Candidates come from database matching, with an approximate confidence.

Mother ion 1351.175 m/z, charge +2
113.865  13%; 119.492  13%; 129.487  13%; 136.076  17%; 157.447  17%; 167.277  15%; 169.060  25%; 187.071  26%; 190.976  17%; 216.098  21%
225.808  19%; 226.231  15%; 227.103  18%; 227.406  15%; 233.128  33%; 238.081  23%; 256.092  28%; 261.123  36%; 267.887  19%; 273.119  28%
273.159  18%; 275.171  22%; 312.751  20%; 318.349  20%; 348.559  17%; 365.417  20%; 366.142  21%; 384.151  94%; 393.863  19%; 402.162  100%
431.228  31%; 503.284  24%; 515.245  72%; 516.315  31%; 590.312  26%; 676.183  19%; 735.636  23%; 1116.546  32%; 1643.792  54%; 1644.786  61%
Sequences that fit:
1. (+42.01)-SGSQIPYIGLPVSSSAYQAYSDIAGK (confidence 20%)
2. (+42.01)-SGSQIPYLGLPVSSSAYQAYSDIAGK (confidence 20%)
3. another sequence or form (confidence 60%)
Measured neutral mass: 2700.335 Da
What each peak is under the best match: 136.076 imm(Y) | 169.060 b2-H2O | 187.071 b2 | 216.098 SQ internal | 233.128 PY-CO internal | 256.092 b3-H2O | 261.123 PY internal | 273.119 GSQ internal | 275.171 y3 | 384.151 b4-H2O | 402.162 b4 | 431.228 PYIG internal | 503.284 y5 | 515.245 b5 | 590.312 y6 | 1643.792 y16 | 1644.786 y16 isotope

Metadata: Sample: Prevotella intermedia ATCC 25611 = DSM 20706. Recorded for this sample: strain: ATCC 25611; medium: brain-heart infusion and tryptic soy broth with hemin, vitamin K and cysteine; time: 24 h growth. Protein cleavage by trypsin. Mass spectrometer: Orbitrap Fusion Lumos.